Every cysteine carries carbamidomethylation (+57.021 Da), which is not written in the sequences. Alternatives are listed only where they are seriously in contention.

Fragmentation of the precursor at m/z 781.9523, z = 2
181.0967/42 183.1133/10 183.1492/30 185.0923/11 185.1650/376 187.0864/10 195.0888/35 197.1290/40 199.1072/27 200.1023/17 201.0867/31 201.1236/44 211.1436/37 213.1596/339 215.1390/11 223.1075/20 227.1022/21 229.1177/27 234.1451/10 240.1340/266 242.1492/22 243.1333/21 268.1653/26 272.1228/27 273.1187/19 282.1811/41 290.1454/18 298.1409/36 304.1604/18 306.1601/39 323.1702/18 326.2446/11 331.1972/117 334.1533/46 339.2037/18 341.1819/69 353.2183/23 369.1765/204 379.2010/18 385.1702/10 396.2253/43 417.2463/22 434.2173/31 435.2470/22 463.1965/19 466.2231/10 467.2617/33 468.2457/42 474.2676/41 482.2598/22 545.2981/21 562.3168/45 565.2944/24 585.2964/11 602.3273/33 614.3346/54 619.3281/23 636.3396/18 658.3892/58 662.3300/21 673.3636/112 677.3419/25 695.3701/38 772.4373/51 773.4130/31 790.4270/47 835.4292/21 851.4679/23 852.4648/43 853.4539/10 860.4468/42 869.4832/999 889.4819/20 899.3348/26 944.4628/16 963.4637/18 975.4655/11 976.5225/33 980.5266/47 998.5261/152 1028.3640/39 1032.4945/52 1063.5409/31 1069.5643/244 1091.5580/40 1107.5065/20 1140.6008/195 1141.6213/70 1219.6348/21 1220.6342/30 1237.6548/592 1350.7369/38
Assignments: 183.1492 (internal-LP-CO), 185.1650 (a2), 197.1290 (internal-PV), 199.1072 (internal-EP-CO), 200.1023 (internal-AQ), 201.0867 (internal-AE), 201.1236 (internal-LD-CO), 211.1436 (internal-LP), 213.1596 (b2), 227.1022 (internal-EP), 229.1177 (internal-LD), 240.1340 (internal-PAA), 268.1653 (internal-PVA), 272.1228 (internal-AAE), 273.1187 (y2-NH3), 282.1811 (internal-LPA), 290.1454 (y2), 298.1409 (internal-AEP), 326.2446 (b3), 353.2183 (internal-LPAA), 369.1765 (internal-PAAE), 396.2253 (internal-PVAQ), 435.2470 (y8^2), 467.2617 (internal-PVAQA), 474.2676 (y4), 565.2944 (internal-PAAEPV), 585.2964 (y5-NH3), 602.3273 (y5), 619.3281 (y12^2), 673.3636 (y6), 772.4373 (y7), 851.4679 (y8-H2O), 852.4648 (y8-NH3), 869.4832 (y8), 980.5266 (y9-H2O), 998.5261 (y9), 1069.5643 (y10), 1140.6008 (y11), 1219.6348 (y12-H2O), 1220.6342 (y12-NH3), 1237.6548 (y12), 1350.7369 (y13)
Interpretation: VILPAAEPVAQALDR
Probability correct: 0.99
Mods: none; Molecular formula: C70H119N19O21; Calculated monoisotopic mass: 1561.8828 Da; Precursor mass error: +4.6 ppm; Share of listed intensity explained: 75%; Protein: Leucine-rich repeat protein (LMXM_09_0530, E9AMQ4); Position in protein: 143-157; Species: Leishmania mexicana; Precursor neutral mass: 1561.890 Da

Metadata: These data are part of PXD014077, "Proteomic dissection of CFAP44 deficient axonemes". Species sampled: Leishmania mexicana MHOM/GT/2001/U1103. The sample: strain: MHOM/GT/2001/U1103 Cas9 T7; material: flagellar skeletons (axonemes) of promastigotes; genotype: parental (Cas9 T7); extract: detergent- and salt-insoluble flagellar skeleton fraction. Proteins were subjected to digestion with trypsin. The instrument was Q Exactive, and the fragmentation method was HCD.